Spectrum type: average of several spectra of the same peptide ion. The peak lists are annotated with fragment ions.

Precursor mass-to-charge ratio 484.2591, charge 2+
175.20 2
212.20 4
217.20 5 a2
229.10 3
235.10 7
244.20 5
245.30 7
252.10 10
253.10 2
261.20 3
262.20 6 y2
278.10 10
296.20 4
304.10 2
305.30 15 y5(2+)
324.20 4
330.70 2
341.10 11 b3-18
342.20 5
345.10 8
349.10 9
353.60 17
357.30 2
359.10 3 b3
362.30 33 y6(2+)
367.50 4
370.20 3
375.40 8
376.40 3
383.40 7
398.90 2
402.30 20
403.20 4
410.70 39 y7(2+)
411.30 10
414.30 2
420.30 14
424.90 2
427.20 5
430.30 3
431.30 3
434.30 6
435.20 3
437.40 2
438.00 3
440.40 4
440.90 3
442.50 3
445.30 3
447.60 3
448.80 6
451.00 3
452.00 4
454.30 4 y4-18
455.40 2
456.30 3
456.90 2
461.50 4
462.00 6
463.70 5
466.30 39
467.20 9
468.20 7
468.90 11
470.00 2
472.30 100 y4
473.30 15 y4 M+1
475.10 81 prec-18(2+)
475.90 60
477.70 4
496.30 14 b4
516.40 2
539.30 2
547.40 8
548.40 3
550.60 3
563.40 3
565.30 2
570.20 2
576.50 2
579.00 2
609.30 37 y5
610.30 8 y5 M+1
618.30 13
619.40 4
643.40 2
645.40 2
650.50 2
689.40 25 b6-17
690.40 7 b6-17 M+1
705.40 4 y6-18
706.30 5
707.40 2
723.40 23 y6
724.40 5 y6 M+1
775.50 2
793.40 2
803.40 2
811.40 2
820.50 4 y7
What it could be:
1. FPNHPISR: near certain, 99%
Calculated mass: 966.5035 Da; Intensity explained: 49%; Backbone bonds with an ion: 5 of 7; Organism: Schizosaccharomyces pombe; Residues the ladder does not order: P5-I6, S7-R8

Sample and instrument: The biological material was derived from Schizosaccharomyces pombe. Peptides were fragmented with CID. Fragment masses are of low resolution, good to about 0.5 m/z.